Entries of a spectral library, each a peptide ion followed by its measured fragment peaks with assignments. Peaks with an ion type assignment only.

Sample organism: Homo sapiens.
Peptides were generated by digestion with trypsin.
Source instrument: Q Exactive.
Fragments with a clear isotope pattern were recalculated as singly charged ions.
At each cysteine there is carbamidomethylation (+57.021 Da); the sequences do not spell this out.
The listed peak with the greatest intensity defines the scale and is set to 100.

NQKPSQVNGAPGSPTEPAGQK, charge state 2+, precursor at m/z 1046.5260
1. mz[101.071]=5 (Imm-Q)
2. mz[129.066]=3 (int. GA)
3. mz[129.102]=36 (y1-H2O)
4. mz[147.113]=6 (y1)
5. mz[225.098]=3 (b2-H2O)
6. mz[226.083]=27 (b2-NH3)
7. mz[226.118]=3 (int. GAP)
8. mz[243.109]=44 (b2)
9. mz[257.161]=4 (y2-H2O)
10. mz[258.145]=4 (y2-NH3)
11. mz[295.140]=8 (int. PSQ-H2O)
12. mz[313.151]=9 (int. PSQ)
13. mz[328.150]=3 (int. PTE)
14. mz[332.192]=10 (y3)
15. mz[354.177]=19 (b3-NH3)
16. mz[371.203]=5 (b3)
17. mz[403.231]=4 (y4)
18. mz[412.220]=14 (int. PSQV)
19. mz[500.283]=99 (y5)
20. mz[526.265]=3 (y11-NH3 2+)
21. mz[569.259]=11 (int. PGSPTE)
22. mz[611.314]=3 (y6-H2O)
23. mz[629.326]=7 (y6)
24. mz[683.345]=4 (b6)
25. mz[765.392]=5 (b7-NH3)
26. mz[782.414]=15 (b7)
27. mz[827.424]=43 (y8)
28. mz[914.452]=7 (y9)
29. mz[925.483]=9 (y19 2+)
30. mz[1007.488]=3 (b10-NH3)
31. mz[1024.514]=11 (b10)
32. mz[1050.502]=13 (y11-H2O)
33. mz[1068.531]=100 (y11)
34. mz[1139.555]=6 (y12)
35. mz[1196.593]=16 (y13)
36. mz[1265.626]=3 (b13)
37. mz[1310.632]=12 (y14)
38. mz[1409.688]=3 (y15)
39. mz[1592.755]=3 (b16)
40. mz[1704.792]=5 (y18-NH3)
41. mz[1721.843]=26 (y18)
Estimated probability: 0.99